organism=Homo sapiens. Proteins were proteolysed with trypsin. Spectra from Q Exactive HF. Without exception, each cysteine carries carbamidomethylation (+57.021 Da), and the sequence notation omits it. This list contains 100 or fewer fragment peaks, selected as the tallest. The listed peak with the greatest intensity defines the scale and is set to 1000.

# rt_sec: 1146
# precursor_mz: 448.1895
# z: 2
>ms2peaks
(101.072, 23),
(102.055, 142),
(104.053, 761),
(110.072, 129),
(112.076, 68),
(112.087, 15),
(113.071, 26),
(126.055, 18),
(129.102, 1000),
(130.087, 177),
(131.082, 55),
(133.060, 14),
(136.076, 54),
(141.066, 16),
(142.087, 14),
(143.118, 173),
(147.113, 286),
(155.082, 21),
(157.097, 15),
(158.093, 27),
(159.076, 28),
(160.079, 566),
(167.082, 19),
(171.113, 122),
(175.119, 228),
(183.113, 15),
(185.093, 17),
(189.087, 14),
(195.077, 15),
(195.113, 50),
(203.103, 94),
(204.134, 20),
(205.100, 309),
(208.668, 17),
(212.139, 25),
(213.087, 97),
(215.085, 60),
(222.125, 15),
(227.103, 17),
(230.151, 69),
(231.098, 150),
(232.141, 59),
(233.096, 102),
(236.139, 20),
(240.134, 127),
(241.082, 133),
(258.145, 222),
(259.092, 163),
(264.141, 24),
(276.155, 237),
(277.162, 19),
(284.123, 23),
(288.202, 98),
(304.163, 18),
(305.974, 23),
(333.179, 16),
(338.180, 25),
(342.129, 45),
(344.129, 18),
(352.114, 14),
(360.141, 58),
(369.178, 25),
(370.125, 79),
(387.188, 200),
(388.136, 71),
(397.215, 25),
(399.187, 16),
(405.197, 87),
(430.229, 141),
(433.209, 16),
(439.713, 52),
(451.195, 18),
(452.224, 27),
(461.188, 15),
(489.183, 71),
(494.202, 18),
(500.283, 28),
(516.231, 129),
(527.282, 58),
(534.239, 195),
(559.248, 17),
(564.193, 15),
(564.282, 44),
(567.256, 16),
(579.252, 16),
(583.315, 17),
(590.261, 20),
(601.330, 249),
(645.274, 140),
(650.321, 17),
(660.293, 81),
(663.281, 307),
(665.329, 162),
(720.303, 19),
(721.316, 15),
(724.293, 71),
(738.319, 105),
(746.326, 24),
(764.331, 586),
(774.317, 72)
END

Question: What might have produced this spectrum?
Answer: MTEEEEK, confident

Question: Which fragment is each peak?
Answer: E immonium (102.055) | M immonium (104.053) | y1-H2O (129.102) | y1-NH3 (130.087) | y1 (147.113) | a2 (205.100) | b2-H2O (215.085) | b2 (233.096) | y2-H2O (258.145) | y2 (276.155) | int TEE-H2O (342.129) | b3-H2O (344.129) | int TEE (360.141) | int EEE-H2O (370.125) | y3-H2O (387.188) | int EEE (388.136) | y3 (405.197) | int TEEE (489.183) | y4-H2O (516.231) | y4 (534.239) | y5-H2O (645.274) | y5 (663.281) | y6-H2O (746.326) | y6 (764.331)

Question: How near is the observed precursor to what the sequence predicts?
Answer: That is an error of +0.4 ppm, since the calculated m/z is 448.1893.